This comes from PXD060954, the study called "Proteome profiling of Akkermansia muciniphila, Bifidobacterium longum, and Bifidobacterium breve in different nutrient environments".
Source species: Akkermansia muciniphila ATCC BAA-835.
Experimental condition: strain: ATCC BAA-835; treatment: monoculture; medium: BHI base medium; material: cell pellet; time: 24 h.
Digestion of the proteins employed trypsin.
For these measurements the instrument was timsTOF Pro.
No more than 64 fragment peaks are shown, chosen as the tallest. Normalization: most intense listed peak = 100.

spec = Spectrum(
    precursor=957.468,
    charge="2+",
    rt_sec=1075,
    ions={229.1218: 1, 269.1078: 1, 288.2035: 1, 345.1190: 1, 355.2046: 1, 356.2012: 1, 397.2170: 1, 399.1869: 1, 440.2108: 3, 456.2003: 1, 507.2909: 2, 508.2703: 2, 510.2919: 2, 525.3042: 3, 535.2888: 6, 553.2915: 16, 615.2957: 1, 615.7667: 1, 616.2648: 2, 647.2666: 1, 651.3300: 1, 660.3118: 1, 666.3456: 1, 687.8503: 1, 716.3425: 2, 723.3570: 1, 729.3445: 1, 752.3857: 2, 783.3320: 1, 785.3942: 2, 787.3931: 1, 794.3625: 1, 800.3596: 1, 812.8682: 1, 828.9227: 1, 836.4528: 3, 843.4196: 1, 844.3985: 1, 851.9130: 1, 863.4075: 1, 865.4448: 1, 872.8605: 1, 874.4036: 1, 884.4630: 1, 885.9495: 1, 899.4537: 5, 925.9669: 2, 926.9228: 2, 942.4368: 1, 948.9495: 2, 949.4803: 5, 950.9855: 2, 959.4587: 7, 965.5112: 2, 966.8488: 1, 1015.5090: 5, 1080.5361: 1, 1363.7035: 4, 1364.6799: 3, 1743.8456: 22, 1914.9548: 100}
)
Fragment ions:
1015.5090,y_10
1743.8456,y_16
510.2919,b_5
899.4537,b_8
863.4075,y_16-H2O²⁺
948.9495,prec-NH3²⁺
Shortlist:
1) AVPEIM(ox)ELPDAGTLQEGK	60%
Observed mass: 1912.921 Da